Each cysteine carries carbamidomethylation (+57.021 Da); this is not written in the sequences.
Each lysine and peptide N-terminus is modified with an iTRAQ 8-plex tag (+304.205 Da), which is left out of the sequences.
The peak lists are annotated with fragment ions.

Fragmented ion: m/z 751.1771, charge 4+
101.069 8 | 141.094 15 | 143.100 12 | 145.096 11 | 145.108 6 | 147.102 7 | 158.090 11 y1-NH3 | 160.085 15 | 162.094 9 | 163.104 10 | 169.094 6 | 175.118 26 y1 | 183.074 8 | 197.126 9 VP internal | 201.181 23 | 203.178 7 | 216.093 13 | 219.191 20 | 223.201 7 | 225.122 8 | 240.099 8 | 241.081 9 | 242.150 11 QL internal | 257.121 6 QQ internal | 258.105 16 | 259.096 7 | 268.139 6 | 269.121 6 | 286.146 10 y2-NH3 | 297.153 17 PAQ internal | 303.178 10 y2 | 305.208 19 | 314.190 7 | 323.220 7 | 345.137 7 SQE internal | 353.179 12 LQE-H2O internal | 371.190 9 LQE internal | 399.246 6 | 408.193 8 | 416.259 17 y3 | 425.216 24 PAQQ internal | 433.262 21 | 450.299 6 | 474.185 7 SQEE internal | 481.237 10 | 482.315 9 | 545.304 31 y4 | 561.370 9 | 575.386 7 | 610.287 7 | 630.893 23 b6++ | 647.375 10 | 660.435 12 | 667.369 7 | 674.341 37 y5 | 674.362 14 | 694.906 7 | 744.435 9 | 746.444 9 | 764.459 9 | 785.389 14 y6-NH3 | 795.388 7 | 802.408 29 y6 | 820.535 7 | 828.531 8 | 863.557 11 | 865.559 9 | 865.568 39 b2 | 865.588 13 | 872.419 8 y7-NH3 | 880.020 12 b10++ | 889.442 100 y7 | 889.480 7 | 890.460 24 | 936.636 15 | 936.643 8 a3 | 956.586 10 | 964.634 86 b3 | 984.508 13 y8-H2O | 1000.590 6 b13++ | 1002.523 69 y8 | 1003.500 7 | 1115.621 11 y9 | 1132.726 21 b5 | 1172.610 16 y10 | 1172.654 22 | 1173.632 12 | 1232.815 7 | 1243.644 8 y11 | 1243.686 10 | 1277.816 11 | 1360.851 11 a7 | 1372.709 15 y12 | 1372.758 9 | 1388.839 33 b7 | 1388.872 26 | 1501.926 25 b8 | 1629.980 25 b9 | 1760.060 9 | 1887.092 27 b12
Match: QKVPAQQLQEAGILSQEELQR
Probability correct: 0.99
PTMs: only the fixed ones
Mass error: -0.8 ppm
Explained intensity: 56%
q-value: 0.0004
Protein: Plectin (Plec, Q9QXS1)
Taxon: Mus musculus
Precursor neutral mass: 3000.679 Da

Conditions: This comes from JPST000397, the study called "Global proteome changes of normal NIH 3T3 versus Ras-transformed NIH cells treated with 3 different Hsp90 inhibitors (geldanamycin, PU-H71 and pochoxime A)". Species: Mus musculus. Sample details: material: cultured fibroblast cells; time: 24 h treatment; medium: DMEM with 10% fetal bovine serum; mixed in run: normal NIH-3T3 and Ras-transformed NIH-3T3 cells treated with vehicle (DMSO), geldanamycin, PU-H71 or pochoxime A. The sample was digested using trypsin. Spectra were acquired on TripleTOF 5600.